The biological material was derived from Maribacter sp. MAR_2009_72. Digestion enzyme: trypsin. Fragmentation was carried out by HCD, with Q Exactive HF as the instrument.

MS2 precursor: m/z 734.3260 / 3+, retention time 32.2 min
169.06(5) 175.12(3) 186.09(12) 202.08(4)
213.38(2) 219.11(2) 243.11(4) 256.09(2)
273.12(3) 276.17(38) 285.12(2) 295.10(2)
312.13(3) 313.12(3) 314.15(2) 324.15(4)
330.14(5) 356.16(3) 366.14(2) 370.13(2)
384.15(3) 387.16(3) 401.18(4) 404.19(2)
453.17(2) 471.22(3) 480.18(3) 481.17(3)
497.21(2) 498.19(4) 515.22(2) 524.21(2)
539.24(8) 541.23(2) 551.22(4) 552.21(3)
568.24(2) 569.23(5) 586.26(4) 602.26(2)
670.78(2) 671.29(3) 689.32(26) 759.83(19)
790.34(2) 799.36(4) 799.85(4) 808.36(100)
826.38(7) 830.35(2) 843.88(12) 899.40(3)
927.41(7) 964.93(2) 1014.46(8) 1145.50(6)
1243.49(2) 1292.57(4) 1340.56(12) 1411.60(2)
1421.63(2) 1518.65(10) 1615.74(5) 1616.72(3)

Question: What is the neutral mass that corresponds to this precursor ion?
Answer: A neutral mass of 2199.956 Da follows from (m/z − 1.00728) × 3.

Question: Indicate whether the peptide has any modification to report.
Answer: No modification to report.

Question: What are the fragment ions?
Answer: y1 = 175.12, y2 = 276.17, y6 = 689.32, y7 = 826.38, y9 = 1014.46, y10 = 1145.50, y11 = 1292.57, y13 = 1518.65, y13(2+) = 759.83, y14(2+) = 808.36, y15(2+) = 843.88, y18(2+) = 964.93, b2 = 186.09, b3 = 273.12, b4 = 330.14, b5 = 387.16, b6 = 515.22, b7 = 586.26, y14-18(2+) = 799.36, y14-17(2+) = 799.85, y16-17(2+) = 899.40, b2-17 = 169.06, b3-17 = 256.09, b4-18 = 312.13, b4-17 = 313.12, b5-17 = 370.13, b6-18 = 497.21, b6-17 = 498.19, b7-18 = 568.24, b7-17 = 569.23, internal NS = 202.08, internal GGQ = 243.11, internal GGQA = 314.15, internal PPE = 324.15, internal PPEF = 471.22

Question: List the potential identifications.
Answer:
#1 ANSGGQAPPEFMSTHPSNDTR - high